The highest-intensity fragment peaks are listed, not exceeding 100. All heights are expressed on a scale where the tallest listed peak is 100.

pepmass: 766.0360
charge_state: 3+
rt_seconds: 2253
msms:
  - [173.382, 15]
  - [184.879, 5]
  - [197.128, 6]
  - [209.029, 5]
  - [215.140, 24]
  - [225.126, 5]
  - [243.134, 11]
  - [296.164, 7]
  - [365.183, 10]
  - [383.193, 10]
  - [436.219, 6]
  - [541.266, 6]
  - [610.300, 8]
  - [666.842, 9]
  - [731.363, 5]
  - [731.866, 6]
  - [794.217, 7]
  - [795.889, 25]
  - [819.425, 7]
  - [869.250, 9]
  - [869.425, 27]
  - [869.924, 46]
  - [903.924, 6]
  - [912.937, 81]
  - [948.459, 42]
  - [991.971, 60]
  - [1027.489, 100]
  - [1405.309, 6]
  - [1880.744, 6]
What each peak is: 819.43 is y7, 948.46 is y8, 610.30 is y10 2+, 666.84 is y11 2+, 731.36 is y12 2+, 795.89 is y13 2+, 869.43 is y14 2+, 912.94 is y15 2+, 991.97 is y17 2+, 1027.49 is y18 2+, 243.13 is b2, 903.92 is y15-H2O 2+, 225.13 is b2-H2O, 296.16 is b3-H2O, 383.19 is b4-H2O, 541.27 is b6-H2O, 215.14 is a2, 731.87 is y12 2+ isotope, 869.92 is y14 2+ isotope
Matches: {"ELASASFEELRDESQ(+0.98)TVIDR": "favoured, 80%"}
Measured neutral mass: 2295.086 Da

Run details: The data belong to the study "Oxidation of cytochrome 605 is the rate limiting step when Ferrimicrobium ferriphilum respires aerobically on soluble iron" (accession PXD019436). In terms of species, the sample is from Ferrimicrobium acidiphilum DSM 19497. The sample: strain: DSM 19497; material: cells. Proteolytic enzyme: trypsin. Mass spectrometer Orbitrap Fusion, fragmentation HCD.